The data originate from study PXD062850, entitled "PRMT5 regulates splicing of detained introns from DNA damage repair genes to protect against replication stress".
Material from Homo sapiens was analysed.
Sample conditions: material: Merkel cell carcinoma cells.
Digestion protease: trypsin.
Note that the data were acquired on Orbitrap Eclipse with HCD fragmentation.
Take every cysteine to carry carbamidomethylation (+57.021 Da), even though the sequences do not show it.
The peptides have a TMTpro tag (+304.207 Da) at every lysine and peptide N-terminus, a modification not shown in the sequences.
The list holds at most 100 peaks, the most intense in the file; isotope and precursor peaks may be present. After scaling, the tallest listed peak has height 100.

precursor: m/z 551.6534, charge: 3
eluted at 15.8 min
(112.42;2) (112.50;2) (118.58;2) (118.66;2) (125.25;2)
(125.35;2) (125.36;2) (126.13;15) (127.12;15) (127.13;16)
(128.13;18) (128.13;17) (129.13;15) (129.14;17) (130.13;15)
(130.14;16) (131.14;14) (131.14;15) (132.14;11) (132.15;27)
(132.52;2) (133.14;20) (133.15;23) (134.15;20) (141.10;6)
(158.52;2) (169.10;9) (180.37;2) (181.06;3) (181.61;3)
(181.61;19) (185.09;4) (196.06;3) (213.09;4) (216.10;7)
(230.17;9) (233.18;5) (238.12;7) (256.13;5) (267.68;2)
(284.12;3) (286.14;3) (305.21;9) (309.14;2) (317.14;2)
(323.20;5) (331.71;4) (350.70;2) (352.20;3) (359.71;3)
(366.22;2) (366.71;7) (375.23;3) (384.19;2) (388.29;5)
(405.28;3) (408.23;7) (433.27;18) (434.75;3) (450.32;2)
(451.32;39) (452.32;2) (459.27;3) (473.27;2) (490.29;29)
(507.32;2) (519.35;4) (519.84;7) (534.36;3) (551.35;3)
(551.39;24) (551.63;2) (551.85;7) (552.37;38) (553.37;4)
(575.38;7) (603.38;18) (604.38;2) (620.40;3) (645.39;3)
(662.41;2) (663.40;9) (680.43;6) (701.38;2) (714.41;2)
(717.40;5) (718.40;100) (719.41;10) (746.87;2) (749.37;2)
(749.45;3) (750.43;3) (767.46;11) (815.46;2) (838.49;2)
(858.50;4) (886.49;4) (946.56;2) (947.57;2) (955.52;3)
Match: QGLDPASQTK
Certainty: secure
Other contenders: nothing close
Modified residues: only the fixed ones
Monoisotopic mass: 1651.9390 Da
Mass error: -0.4 ppm
Matched intensity: 75%
Cleavages seen: 8 of 9
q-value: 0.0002
Protein: Kinesin light chain 2 (KLC2, Q9H0B6)
Residues: 481-490
Measured neutral mass: 1651.938 Da
Order not fixed by the main ion series: Q8-T9
Fragment annotation:
- 126.13: reporter
- 127.12: reporter
- 127.13: reporter
- 128.13: reporter
- 128.13: reporter
- 129.13: reporter
- 129.14: reporter
- 130.13: reporter
- 130.14: reporter
- 131.14: reporter
- 131.14: reporter
- 132.14: reporter
- 132.15: reporter
- 133.14: reporter
- 133.15: reporter
- 134.15: reporter
- 141.10: internal-PA-CO
- 169.10: internal-PA
- 185.09: internal-DP-CO
- 213.09: internal-DP
- 216.10: internal-SQ
- 238.12: internal-PAS-H2O
- 256.13: internal-PAS
- 267.68: y2-H2O(2+)
- 284.12: internal-DPA
- 286.14: internal-GLD
- 305.21: intact tag
- 317.14: internal-SQT
- 331.71: y3-H2O(2+)
- 375.23: y4-H2O(2+)
- 384.19: internal-PASQ
- 405.28: a1
- 433.27: b1
- 451.32: y1
- 452.32: y1 isotope
- 459.27: y6-H2O(2+)
- 473.27: b2-NH3
- 490.29: b2
- 534.36: y2-H2O
- 575.38: a3
- 603.38: b3
- 604.38: b3 isotope
- 662.41: y3-H2O
- 663.40: y3-NH3
- 680.43: y3
- 701.38: b4-NH3
- 718.40: b4
- 719.41: b4 isotope
- 749.45: y4-H2O
- 750.43: y4-NH3
- 767.46: y4
- 815.46: b5
- 838.49: y5
- 858.50: a6
- 886.49: b6
- 955.52: b7-H2O